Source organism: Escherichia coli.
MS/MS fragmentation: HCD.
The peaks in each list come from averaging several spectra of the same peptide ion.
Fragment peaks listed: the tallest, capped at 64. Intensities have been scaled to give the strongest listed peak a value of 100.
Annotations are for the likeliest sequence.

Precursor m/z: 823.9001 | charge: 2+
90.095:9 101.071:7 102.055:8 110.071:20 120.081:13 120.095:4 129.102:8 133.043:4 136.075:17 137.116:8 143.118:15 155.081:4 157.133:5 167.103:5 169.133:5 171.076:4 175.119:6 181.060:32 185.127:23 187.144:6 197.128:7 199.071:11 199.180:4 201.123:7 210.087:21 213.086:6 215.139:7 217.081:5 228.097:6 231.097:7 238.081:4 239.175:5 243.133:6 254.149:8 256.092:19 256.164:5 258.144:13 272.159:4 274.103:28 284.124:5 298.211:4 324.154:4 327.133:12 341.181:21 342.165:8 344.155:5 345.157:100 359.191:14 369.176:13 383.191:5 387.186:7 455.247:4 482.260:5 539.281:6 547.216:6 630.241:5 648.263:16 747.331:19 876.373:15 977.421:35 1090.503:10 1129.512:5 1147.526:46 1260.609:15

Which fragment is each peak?
m/z 185.127: y1 +R(+10)
m/z 345.157: y2 +C(cam)
m/z 547.216: y4 +SD
m/z 648.263: y5 +T
m/z 747.331: y6 +V
m/z 876.373: y7 +E
m/z 977.421: y8 +T
m/z 1090.503: y9 +L
m/z 1147.526: y10 +G
m/z 1260.609: y11 +L
m/z 217.081: b2 +ES
m/z 274.103: b3 +G
m/z 387.186: b4 +L
m/z 1129.512: y10-H2O
m/z 199.071: b2-H2O
m/z 256.092: b3-H2O
m/z 369.176: b4-H2O
m/z 482.260: b5-H2O
m/z 539.281: b6-H2O
m/z 102.055: a1
m/z 359.191: a4
m/z 187.144: int LT-CO
m/z 197.128: int LT-H2O
m/z 201.123: int VT
m/z 213.086: int TE-H2O
m/z 215.139: int LT
m/z 231.097: int TE
m/z 254.149: int GLT-H2O
m/z 258.144: int SGL
m/z 272.159: int GLT
m/z 133.043: immonium C(cam)

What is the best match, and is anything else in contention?
ESGLLGLTEVTSDC(cam)R(+10) - 0.99

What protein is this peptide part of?
Acetate kinase (ackA, P0A6A3), residues 273 to 287.

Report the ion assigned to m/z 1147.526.
m/z 1147.526 is identified as y10, representing the last 10 residues (GLTEVTSDCR), charge 1+.

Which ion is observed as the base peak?
m/z 345.157 corresponds to y2, i.e. the last 2 residues (CR), charge 1+.

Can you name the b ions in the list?
b2, b3 and b4.